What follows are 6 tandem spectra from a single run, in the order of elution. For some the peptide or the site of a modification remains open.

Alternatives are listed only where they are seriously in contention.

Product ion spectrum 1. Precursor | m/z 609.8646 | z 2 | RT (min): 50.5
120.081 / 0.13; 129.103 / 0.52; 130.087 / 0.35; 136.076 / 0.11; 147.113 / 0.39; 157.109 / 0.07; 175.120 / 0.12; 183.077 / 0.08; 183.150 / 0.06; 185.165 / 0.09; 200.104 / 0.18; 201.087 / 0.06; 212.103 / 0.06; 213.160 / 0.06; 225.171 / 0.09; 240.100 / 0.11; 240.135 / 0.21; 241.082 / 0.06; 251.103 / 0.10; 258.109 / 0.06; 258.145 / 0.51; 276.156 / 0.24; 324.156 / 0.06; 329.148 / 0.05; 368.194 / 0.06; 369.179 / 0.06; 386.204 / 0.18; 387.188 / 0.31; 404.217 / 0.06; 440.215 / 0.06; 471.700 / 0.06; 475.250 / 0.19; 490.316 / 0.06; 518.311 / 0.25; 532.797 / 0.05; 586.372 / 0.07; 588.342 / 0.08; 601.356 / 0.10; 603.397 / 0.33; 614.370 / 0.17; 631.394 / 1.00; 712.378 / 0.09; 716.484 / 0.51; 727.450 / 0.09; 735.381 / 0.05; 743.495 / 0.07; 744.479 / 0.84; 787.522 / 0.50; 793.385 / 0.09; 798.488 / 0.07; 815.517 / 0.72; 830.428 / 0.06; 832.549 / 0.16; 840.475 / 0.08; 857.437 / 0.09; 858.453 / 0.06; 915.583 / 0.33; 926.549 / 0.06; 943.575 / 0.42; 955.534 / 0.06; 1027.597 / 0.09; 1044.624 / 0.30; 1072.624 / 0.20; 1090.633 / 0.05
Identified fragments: [(147.113, "y1 +K"), (276.156, "y2 +E"), (404.217, "y3 +Q"), (475.250, "y4 +A"), (588.342, "y5 +I"), (518.311, "b4"), (631.394, "b5 +L"), (744.479, "b6 +I"), (815.517, "b7 +A"), (943.575, "b8 +Q"), (1072.624, "b9 +E"), (129.103, "y1-H2O"), (130.087, "y1-NH3"), (258.145, "y2-H2O"), (386.204, "y3-H2O"), (387.188, "y3-NH3"), (614.370, "b5-NH3"), (727.450, "b6-NH3"), (798.488, "b7-NH3"), (926.549, "b8-NH3"), (490.316, "a4"), (603.397, "a5"), (716.484, "a6"), (787.522, "a7"), (915.583, "a8"), (1044.624, "a9"), (601.356, "p-NH3²⁺"), (200.104, "int(AQ)"), (240.100, "int(QE-H2O)"), (258.109, "int(QE)"), (329.148, "int(AQE)"), (120.081, "Imm-F")]
Candidates: {"RITFLIAQEK": "confident"}
Theoretical neutral mass: 1217.7132 Da | Bonds covered: 6 of 9 | Neutral mass: 1217.715 Da

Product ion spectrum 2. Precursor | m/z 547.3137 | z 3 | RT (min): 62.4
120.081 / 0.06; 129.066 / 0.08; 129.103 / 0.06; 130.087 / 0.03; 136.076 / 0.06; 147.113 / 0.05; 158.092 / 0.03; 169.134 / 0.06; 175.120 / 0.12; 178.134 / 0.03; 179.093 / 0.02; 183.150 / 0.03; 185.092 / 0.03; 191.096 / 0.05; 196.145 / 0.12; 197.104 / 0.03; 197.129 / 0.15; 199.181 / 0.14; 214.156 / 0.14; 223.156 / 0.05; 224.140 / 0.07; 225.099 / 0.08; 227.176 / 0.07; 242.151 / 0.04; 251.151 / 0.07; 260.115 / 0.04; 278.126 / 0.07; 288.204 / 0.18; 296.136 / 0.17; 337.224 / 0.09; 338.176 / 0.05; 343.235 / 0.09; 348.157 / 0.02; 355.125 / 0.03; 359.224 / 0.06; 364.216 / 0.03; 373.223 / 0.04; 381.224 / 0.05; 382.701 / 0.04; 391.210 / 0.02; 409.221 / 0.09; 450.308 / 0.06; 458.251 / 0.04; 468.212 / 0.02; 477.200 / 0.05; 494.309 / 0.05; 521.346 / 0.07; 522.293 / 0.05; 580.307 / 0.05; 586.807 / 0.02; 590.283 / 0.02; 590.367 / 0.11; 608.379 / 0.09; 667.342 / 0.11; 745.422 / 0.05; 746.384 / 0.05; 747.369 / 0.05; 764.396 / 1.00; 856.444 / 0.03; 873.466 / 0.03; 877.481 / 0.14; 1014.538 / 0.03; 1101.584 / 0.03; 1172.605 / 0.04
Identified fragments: [(175.120, "y1 +R"), (288.204, "y2 +L"), (580.307, "y4 +YE"), (667.342, "y5 +S"), (764.396, "y6 +P"), (382.701, "y6²⁺"), (877.481, "y7 +L"), (1014.538, "y8 +H"), (1172.605, "y10 +AS"), (586.807, "y10²⁺"), (242.151, "b2 +QI"), (158.092, "y1-NH3"), (746.384, "y6-H2O"), (747.369, "y6-NH3"), (224.140, "b2-H2O"), (337.224, "b3-H2O"), (450.308, "b4-H2O"), (521.346, "b5-H2O"), (608.379, "b6-H2O"), (373.223, "b7-H2O²⁺"), (214.156, "a2"), (185.092, "int(PS)"), (197.104, "int(SH-CO)"), (199.181, "int(IL-CO)"), (223.156, "int(HL-CO)"), (225.099, "int(SH)"), (227.176, "int(IL)"), (251.151, "int(HL)"), (278.126, "int(ASH-H2O)"), (296.136, "int(ASH)"), (348.157, "int(PSY)"), (409.221, "int(IASH)"), (477.200, "int(PSYE)"), (590.283, "int(PSYEL)"), (136.076, "Imm-Y")]
Candidates: {"QILIASHLPSYELR": "confident"}
Theoretical neutral mass: 1638.9093 Da | Bonds covered: 9 of 13 | Neutral mass: 1638.919 Da

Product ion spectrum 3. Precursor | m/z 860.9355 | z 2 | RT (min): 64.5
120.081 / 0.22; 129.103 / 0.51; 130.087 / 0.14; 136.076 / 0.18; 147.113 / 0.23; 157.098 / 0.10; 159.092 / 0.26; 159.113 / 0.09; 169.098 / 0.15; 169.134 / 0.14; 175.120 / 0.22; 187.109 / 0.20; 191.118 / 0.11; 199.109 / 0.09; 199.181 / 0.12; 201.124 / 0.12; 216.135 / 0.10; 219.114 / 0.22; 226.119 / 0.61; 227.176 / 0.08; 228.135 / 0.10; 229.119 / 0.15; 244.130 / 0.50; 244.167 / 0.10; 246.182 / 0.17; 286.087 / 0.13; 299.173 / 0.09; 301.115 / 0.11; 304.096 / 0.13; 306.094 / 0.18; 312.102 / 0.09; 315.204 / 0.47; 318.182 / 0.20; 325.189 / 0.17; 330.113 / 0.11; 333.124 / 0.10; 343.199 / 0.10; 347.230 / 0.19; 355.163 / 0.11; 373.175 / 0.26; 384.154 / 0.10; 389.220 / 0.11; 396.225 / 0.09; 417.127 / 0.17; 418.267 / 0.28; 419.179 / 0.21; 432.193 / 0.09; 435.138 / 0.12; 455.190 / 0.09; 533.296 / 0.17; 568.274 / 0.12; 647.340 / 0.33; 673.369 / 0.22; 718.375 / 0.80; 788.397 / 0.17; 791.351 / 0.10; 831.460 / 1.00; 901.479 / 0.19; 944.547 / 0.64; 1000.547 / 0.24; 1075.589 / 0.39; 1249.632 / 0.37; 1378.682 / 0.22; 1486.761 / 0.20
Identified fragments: [(147.113, "y1 +K"), (246.182, "y2 +V"), (347.230, "y3 +T"), (418.267, "y4 +A"), (533.296, "y5 +D"), (647.340, "y6 +N"), (718.375, "y7 +A"), (831.460, "y8 +I"), (944.547, "y9 +I"), (1075.589, "y10 +M"), (1249.632, "y11 +C[+71.0371]"), (1378.682, "y12 +E"), (187.109, "b2 +VS"), (244.130, "b3 +G"), (343.199, "b4 +V"), (129.103, "y1-H2O"), (130.087, "y1-NH3"), (169.098, "b2-H2O"), (226.119, "b3-H2O"), (325.189, "b4-H2O"), (159.113, "a2"), (216.135, "a3"), (315.204, "a4"), (157.098, "int(GV)"), (199.181, "int(II-CO)"), (201.124, "int(TV)"), (227.176, "int(II)"), (229.119, "int(VE)"), (286.087, "int(EC[+71.0371]-H2O)"), (299.173, "int(IAN)"), (301.115, "int(AND)"), (304.096, "int(EC[+71.0371])"), (306.094, "int(C[+71.0371]M)"), (373.175, "int(SGVE)"), (417.127, "int(EC[+71.0371]M-H2O)"), (419.179, "int(C[+71.0371]MI)"), (435.138, "int(EC[+71.0371]M)")]
Candidates: {"VSGVEC[+71.0371]MIIANDATVK": "fairly confident"}
Neutral mass: 1719.856 Da

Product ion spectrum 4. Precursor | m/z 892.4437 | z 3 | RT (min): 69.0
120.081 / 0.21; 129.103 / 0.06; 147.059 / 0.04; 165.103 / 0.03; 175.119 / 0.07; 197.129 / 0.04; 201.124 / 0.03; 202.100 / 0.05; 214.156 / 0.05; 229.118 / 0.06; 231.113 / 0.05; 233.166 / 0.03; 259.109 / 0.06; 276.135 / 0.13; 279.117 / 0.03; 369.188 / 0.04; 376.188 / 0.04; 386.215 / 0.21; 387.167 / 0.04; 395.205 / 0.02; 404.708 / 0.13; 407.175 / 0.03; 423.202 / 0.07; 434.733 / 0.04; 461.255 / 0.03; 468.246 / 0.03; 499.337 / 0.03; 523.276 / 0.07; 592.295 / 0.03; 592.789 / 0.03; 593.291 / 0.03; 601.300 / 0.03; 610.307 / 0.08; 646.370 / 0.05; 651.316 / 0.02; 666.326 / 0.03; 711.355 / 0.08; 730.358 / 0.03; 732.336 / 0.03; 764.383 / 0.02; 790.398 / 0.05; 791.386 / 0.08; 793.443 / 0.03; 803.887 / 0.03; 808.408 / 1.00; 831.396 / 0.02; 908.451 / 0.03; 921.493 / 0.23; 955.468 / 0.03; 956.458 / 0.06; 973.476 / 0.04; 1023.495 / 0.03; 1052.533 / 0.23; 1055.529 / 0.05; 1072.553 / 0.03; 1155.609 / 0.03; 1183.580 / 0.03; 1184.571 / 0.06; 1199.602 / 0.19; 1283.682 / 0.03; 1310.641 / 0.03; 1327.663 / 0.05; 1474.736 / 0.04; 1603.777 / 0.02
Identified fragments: [(175.119, "y1 +R"), (386.215, "y3 +PN"), (523.276, "y4 +H"), (610.307, "y5 +S"), (711.355, "y6 +T"), (808.408, "y7 +P"), (404.708, "y7²⁺"), (921.493, "y8 +L"), (461.255, "y8²⁺"), (1052.533, "y9 +M"), (1199.602, "y10 +F"), (1327.663, "y11 +Q"), (1474.736, "y12 +F"), (1603.777, "y13 +E"), (973.476, "b8"), (1072.553, "b9 +V"), (601.300, "b10²⁺ +E"), (369.188, "y3-NH3"), (592.295, "y5-H2O"), (790.398, "y7-H2O"), (791.386, "y7-NH3"), (1310.641, "y11-NH3"), (468.246, "b4-NH3"), (955.468, "b8-H2O"), (956.458, "b8-NH3"), (1055.529, "b9-NH3"), (1183.580, "b10-H2O"), (1184.571, "b10-NH3"), (592.789, "b10-NH3²⁺"), (666.326, "b11-NH3²⁺"), (803.887, "b13-NH3²⁺"), (214.156, "a2"), (201.124, "int(VE-CO)"), (229.118, "int(VE)"), (276.135, "int(FQ)"), (279.117, "int(FM)"), (376.188, "int(VEF)"), (407.175, "int(QFM)"), (423.202, "int(FQF)"), (120.081, "Imm-F"), (593.291, "b10-NH3²⁺ iso1")]
Candidates: {"QLKDNTC[+71.0371]VVEFQFMLPTSHPNR": "fairly confident"}
Neutral mass: 2674.309 Da

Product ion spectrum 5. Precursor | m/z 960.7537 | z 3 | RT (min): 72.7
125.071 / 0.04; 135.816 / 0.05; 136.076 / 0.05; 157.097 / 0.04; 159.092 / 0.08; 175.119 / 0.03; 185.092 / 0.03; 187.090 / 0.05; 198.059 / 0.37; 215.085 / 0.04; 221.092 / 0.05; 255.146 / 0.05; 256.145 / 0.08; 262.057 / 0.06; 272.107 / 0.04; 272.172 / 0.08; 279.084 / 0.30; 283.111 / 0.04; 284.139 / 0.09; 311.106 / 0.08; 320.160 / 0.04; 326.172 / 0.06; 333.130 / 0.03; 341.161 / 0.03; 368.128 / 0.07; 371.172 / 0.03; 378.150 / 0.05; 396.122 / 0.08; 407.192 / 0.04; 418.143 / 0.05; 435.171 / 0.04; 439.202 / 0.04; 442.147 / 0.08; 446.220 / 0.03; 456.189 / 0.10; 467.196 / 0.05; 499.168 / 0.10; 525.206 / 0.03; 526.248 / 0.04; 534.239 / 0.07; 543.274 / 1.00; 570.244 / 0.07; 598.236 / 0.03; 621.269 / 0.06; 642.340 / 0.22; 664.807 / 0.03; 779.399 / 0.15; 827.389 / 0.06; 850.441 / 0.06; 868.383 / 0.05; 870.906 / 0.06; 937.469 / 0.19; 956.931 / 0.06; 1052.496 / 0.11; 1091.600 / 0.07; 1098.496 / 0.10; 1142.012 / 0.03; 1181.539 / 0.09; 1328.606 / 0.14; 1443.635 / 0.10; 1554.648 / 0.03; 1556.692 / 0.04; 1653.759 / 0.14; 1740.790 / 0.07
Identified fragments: [(175.119, "y1 +R"), (272.172, "y2 +P"), (446.220, "y3 +C[+71.0371]"), (543.274, "y4 +P"), (642.340, "y5 +V"), (779.399, "y6 +H"), (850.441, "y7 +A"), (937.469, "y8 +S"), (1052.496, "y9 +D"), (1181.539, "y10 +E"), (1328.606, "y11 +F"), (664.807, "y11²⁺"), (1443.635, "y12 +D"), (1653.759, "y14 +PI"), (827.389, "y14²⁺"), (1740.790, "y15 +S"), (870.906, "y15²⁺"), (956.931, "y17²⁺ +GD"), (1098.496, "y19²⁺ +PW"), (1142.012, "y20²⁺ +S"), (279.084, "b2 +MM[+15.9949]"), (442.147, "b3 +Y"), (499.168, "b4 +G"), (598.236, "b5 +V"), (255.146, "y2-NH3"), (526.248, "y4-NH3"), (215.085, "b2-CH4SO"), (378.150, "b3-CH4SO"), (435.171, "b4-CH4SO"), (534.239, "b5-CH4SO"), (621.269, "b6-CH4SO"), (570.244, "a5"), (157.097, "int(GV)"), (185.092, "int(SP)"), (221.092, "int(YG)"), (256.145, "int(PW-CO)"), (272.107, "int(PC[+71.0371])"), (283.111, "int(M[+15.9949]Y-CO)"), (284.139, "int(PW)"), (311.106, "int(M[+15.9949]Y)"), (320.160, "int(YGV)"), (326.172, "int(PID)"), (341.161, "int(PWG)"), (368.128, "int(M[+15.9949]YG)"), (371.172, "int(SPW)"), (407.192, "int(YGVS)"), (456.189, "int(PWGD)"), (467.196, "int(M[+15.9949]YGV)"), (136.076, "Imm-Y"), (159.092, "Imm-W")]
Candidates: {"MM[+15.9949]YGVSPWGDSPIDFEDSAHVPC[+71.0371]PR": "leaning", "M[+15.9949]MYGVSPWGDSPIDFEDSAHVPC[+71.0371]PR": "doubtful"}
These differ only in where the modification sits.
Neutral mass: 2879.239 Da

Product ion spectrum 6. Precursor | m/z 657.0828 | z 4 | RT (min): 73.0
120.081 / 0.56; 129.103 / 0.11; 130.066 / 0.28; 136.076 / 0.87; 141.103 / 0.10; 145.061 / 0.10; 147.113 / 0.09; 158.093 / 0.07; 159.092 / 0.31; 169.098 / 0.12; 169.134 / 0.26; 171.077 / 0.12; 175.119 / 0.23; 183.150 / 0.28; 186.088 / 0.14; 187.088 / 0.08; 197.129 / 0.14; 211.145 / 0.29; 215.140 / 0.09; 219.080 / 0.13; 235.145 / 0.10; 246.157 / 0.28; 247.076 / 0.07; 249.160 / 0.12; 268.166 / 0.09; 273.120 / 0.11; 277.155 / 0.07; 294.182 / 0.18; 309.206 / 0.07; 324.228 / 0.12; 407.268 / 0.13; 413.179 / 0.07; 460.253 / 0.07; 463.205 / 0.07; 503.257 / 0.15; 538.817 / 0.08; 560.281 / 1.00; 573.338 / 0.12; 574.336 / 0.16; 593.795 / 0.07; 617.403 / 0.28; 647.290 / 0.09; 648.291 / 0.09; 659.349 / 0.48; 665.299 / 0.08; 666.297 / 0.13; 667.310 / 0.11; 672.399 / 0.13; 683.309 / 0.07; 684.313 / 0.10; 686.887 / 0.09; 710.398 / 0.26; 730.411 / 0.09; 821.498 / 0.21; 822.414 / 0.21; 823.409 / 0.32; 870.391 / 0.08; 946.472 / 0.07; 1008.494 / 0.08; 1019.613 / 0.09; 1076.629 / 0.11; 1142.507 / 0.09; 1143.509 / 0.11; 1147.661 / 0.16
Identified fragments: [(175.119, "y1 +R"), (460.253, "y4 +STP"), (573.338, "y5 +L"), (710.398, "y6 +H"), (1019.613, "y9 +PLV"), (1076.629, "y10 +G"), (538.817, "y10²⁺"), (1147.661, "y11 +A"), (574.336, "y11²⁺"), (672.399, "y13²⁺ +PV"), (277.155, "b2 +IY"), (158.093, "y1-NH3"), (249.160, "a2"), (268.166, "int(PVA)"), (413.179, "int(PSNN)"), (120.081, "Imm-F"), (136.076, "Imm-Y")]
Candidates: {"IYAEDPSNNFMPVAGPLVHLSTPR": "fairly confident"}
Theoretical neutral mass: 2624.3057 Da | Bonds covered: 9 of 23 | Neutral mass: 2624.302 Da

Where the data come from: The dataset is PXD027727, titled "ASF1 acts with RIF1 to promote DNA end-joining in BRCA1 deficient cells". Sample source (organism): Homo sapiens. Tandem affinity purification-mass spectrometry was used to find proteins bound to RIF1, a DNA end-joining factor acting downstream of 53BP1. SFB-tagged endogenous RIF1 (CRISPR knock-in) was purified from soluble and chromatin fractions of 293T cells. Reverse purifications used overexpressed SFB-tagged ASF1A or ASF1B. Recorded for this sample: strain: HEK293T; material: cells; genotype: SFB tag knock-in at endogenous RIF1 N-terminus; treatment: bait: SFB-RIF1; extract: soluble fraction, tandem affinity purification. The protease here was trypsin. Instrument: Q Exactive HF, HCD.